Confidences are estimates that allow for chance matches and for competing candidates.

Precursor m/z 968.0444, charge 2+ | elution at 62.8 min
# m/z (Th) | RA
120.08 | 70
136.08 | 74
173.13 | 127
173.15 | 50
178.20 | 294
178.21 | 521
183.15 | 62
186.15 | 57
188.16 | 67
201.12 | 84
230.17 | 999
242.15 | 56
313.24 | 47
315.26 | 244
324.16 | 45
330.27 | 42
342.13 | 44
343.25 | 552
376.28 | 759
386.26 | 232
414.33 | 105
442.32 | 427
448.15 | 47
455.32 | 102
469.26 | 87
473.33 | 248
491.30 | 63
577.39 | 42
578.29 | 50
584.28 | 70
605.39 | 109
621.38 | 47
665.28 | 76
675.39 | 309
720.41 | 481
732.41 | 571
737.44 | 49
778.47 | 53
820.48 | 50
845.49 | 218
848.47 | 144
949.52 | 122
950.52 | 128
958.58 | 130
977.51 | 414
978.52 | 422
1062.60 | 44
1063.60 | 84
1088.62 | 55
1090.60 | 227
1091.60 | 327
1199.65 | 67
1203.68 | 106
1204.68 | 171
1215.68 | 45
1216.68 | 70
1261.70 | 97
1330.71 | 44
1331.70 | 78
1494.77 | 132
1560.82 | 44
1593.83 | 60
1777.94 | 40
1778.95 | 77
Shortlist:
1. [TMT6plex]-LVYDQELLGPSDK[TMT6plex]: confident, 99%
PTMs: a TMT 6/10/11-plex tag on the N-terminus and a TMT 6/10/11-plex tag on K13; Chemical formula: C82[13C]8H145N17[15N]2O27; Calculated mass: 1934.0766 Da; Mass error: -1.2 ppm; Cleavages seen: 11 of 12; Peptide ends: one end was not made by the enzyme
Peak assignments:
ion	m/z
imm(Y)	136.08
whole tag	230.17
a1	315.26
b1	343.25
y1	376.28
a2	414.33
b2	442.32
y2	491.30
a3	577.39
b3	605.39
y4	675.39
b4	720.41
y5	732.41
a5	820.48
y6	845.49
b5	848.47
a6	949.52
a6 isotope	950.52
y7	958.58
b6	977.51
b6 isotope	978.52
a7	1062.60
b7	1090.60
b8	1203.68
y9	1215.68
y10	1330.71

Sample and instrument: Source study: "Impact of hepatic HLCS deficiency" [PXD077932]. The sample originates from Mus musculus. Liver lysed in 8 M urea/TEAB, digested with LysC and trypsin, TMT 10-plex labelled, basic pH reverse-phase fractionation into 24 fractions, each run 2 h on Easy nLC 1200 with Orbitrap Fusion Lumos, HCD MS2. Experimental condition: run type: fraction series; material: liver; genotype: Hlcs floxed; time: 24 h fasted; tmt mix: eGFP-injected control and iCre-injected Hlcs liver knockout; fraction: 4. Digestion protease: trypsin. Instrument = Orbitrap Fusion Lumos; fragmentation = HCD.